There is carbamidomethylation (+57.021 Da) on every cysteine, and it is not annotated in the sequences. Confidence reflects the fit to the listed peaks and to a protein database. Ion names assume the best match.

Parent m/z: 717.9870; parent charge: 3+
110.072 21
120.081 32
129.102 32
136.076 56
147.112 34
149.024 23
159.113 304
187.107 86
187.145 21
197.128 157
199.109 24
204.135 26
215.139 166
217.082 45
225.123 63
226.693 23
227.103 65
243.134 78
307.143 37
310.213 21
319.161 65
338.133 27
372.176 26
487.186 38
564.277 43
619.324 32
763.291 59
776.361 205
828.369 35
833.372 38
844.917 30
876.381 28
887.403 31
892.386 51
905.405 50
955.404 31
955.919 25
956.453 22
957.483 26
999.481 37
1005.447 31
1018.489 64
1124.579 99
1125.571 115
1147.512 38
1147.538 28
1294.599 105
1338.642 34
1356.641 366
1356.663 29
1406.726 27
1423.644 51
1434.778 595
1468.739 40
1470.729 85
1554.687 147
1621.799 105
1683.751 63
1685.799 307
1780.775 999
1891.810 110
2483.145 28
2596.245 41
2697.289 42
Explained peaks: 147.112 [y1] | 307.143 [y2] | 564.277 [y4] | 776.361 [y6] | 905.405 [y7] | 1018.489 [y8] | 1147.538 [y9] | 1294.599 [y10] | 1423.644 [y11] | 1554.687 [y12] | 1780.775 [y14] | 955.404 [y15++] | 243.134 [b2] | 372.176 [b3] | 129.102 [y1-H2O] | 887.403 [y7-H2O] | 1891.810 [y15-H2O] | 225.123 [b2-H2O] | 215.139 [a2] | 199.109 [int. EP-CO] | 227.103 [int. EP] | 487.186 [int. EPEM] | 120.081 [imm(F)]
Best candidate: ELEPEMEFEIEPDKECK, probability 0.99
PTMs: only the fixed ones
Chemical formula: C92H142N20O35S2
Theoretical neutral mass: 2150.9388 Da
Error: +0.2 ppm
Intensity explained: 43%
Backbone bonds with an ion: 12 of 16
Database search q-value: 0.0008
Measured neutral mass: 2150.939 Da
Residues the ladder does not order: E1-L2, P4-E5, P12-D13, K14-E15

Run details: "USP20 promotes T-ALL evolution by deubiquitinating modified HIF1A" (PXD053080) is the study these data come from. Organism of origin: Homo sapiens. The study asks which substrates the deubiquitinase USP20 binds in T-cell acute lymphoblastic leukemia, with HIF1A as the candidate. Experimental condition: material: cell lysate immunoprecipitate; genotype: USP20-Flag overexpression; treatment: control IgG pull-down. The protease used was trypsin. Analysis was carried out on Orbitrap Exploris 480. Peaks come from MaxQuant's processed lists, in which most multiply charged fragments are given as 1+.